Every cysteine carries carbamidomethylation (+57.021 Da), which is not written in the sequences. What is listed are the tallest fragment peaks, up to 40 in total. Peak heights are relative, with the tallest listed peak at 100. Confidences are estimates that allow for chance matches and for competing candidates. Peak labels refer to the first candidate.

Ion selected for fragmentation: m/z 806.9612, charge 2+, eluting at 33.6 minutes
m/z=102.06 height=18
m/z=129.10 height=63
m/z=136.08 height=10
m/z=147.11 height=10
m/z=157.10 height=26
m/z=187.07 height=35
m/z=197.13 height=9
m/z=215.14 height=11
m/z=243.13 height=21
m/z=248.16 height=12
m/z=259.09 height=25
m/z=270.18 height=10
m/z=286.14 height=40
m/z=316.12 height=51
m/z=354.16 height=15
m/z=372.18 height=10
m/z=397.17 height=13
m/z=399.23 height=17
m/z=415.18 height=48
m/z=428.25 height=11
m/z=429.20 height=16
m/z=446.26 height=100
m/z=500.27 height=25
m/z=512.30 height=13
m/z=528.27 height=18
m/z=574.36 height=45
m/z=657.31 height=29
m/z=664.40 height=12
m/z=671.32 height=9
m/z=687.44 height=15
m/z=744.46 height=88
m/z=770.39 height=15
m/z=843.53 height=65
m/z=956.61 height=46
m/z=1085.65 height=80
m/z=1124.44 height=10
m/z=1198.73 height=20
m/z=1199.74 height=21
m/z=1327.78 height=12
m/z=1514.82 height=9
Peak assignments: [(102.06, "immonium E"), (129.10, "a2"), (147.11, "y1"), (157.10, "b2"), (187.07, "internal-GE"), (215.14, "internal-EI-CO"), (243.13, "internal-EI"), (248.16, "y2"), (259.09, "internal-EE"), (270.18, "internal-IVG"), (286.14, "b3"), (316.12, "internal-GEE"), (354.16, "internal-EEI-H2O"), (372.18, "internal-EEI"), (397.17, "b4-H2O"), (399.23, "internal-EIVG"), (415.18, "b4"), (428.25, "y4-H2O"), (429.20, "internal-GEEI"), (446.26, "y4"), (500.27, "a5"), (528.27, "b5"), (574.36, "y5"), (657.31, "b6"), (664.40, "y12(2+)"), (687.44, "y6"), (744.46, "y7"), (770.39, "b7"), (843.53, "y8"), (956.61, "y9"), (1085.65, "y10"), (1198.73, "y11"), (1199.74, "y11 M+1"), (1327.78, "y12")]
Match: VGEEIEIVGIKPTTK (prob. 99%)
Formula: C72H125N17O24
Calculated mass: 1611.9083 Da
Error: -0.3 ppm
Intensity explained: 95%
Precursor neutral mass: 1611.908 Da
Residues whose order the peaks leave open: V1-G2, P12-T13

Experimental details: Digest: trypsin. MS instrument: Q Exactive HF | fragmentation: HCD.